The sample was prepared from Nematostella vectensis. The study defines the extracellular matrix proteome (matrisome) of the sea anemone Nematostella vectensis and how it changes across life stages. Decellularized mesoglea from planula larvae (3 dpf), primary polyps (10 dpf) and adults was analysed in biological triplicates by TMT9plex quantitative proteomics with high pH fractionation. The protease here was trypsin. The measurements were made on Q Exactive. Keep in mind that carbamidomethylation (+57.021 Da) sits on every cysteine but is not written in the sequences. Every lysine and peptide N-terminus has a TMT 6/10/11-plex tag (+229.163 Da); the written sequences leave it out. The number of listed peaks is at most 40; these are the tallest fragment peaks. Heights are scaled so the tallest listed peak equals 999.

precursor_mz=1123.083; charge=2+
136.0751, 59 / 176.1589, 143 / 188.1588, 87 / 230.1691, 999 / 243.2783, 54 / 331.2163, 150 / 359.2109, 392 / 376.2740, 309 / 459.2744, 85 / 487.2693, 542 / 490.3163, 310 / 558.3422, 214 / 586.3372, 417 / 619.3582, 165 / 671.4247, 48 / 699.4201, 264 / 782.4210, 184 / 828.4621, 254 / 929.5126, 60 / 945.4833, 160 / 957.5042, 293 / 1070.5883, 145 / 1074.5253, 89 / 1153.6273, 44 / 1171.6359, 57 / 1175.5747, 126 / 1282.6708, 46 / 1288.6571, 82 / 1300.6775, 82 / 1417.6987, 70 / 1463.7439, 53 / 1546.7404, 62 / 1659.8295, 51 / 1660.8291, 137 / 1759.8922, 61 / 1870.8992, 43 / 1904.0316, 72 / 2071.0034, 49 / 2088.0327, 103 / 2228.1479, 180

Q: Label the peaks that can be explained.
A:
136.0751,Y immonium
230.1691,tag ion
331.2163,a1
359.2109,b1
376.2740,y1
459.2744,a2
487.2693,b2
490.3163,y2
558.3422,a3
586.3372,b3
619.3582,y3
671.4247,a4
699.4201,b4
782.4210,y4
828.4621,b5
929.5126,a6
945.4833,y5
957.5042,b6
1070.5883,b7
1074.5253,y6
1153.6273,b8-H2O
1171.6359,b8
1175.5747,y7
1282.6708,b9-H2O
1288.6571,y8
1300.6775,b9
1417.6987,y9
1463.7439,b10
1546.7404,y10
1659.8295,y11

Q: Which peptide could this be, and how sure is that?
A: EQVLEELTEYYENK
Probability correct: 0.99

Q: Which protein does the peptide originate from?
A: Cilia- and flagella-associated protein 57 (NEMVEDRAFT_v1g213283, A7SJM7), residues 773 to 786.

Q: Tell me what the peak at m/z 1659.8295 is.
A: That peak, m/z 1659.8295, is y11: the last 11 residues (LEELTEYYENK), charge 1+.